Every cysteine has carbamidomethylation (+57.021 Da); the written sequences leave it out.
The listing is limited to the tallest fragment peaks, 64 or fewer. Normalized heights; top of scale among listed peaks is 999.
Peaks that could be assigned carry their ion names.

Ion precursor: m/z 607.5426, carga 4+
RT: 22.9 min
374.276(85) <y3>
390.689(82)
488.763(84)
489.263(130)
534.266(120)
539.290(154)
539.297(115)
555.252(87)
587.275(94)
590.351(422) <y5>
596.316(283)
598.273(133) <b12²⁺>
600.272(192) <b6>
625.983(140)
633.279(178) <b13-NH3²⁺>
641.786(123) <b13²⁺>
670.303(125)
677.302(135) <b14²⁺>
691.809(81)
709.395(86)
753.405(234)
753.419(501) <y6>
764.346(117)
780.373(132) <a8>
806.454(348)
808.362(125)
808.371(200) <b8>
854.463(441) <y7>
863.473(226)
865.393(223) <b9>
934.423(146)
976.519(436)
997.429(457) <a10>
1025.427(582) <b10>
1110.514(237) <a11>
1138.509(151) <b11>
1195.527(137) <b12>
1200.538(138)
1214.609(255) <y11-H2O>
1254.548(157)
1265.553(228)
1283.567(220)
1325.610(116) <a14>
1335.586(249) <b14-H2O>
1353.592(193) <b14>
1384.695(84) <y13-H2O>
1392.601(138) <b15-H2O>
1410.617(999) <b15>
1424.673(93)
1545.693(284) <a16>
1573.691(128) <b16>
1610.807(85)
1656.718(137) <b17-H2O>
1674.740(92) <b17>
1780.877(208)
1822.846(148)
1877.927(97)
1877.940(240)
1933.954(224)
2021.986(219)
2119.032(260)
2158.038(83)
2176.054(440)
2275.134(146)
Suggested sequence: VGGDRDAHGCIGSAGYTYSQ[Deamidated]VKK 65% or other 35%
Measured neutral mass: 2426.141 Da

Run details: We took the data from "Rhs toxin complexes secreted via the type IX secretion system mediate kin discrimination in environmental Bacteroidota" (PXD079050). Organism: Chryseobacterium nematophagum. The sample: material: culture supernatant (secreted proteins); time: overnight culture; extract: TCA precipitation. Protein cleavage by trypsin. MS used: timsTOF HT.